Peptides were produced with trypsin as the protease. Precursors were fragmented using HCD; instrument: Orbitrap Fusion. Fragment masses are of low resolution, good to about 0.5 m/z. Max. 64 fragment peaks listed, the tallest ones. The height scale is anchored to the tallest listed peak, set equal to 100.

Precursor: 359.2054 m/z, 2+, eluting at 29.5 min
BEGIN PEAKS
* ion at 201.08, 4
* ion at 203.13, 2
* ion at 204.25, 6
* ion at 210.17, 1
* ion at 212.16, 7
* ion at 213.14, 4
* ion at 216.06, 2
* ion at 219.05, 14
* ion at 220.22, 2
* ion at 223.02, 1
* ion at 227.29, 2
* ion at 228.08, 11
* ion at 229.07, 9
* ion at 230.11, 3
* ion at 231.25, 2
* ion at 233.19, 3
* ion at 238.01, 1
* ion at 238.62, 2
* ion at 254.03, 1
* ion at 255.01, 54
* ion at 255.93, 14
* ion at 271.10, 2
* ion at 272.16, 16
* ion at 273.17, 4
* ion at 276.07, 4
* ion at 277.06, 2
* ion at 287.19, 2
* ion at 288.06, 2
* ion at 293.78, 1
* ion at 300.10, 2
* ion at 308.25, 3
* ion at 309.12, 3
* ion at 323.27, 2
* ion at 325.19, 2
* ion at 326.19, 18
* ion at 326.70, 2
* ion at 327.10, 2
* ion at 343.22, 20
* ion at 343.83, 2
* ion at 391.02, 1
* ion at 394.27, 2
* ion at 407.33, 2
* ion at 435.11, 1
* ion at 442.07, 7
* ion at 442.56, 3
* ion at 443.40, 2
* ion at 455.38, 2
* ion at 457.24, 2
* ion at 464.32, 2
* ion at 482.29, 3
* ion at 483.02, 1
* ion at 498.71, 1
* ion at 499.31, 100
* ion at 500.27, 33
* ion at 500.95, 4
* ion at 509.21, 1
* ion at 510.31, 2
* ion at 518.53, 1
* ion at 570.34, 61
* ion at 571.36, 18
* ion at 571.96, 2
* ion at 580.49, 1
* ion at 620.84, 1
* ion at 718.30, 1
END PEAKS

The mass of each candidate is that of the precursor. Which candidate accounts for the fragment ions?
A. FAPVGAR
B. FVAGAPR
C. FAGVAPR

Answer: C

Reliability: confident, 99%
Fragment assignments: 201.08 b(2)-H2O+; 219.05 b(2)+; 272.16 y(2)+; 276.07 b(3)+; 326.19 y(3)-NH3+; 343.22 y(3)+; 482.29 y(5)-NH3+; 499.31 y(5)+; 500.27 y(5)+ 13C; 570.34 y(6)+; 571.36 y(6)+ 13C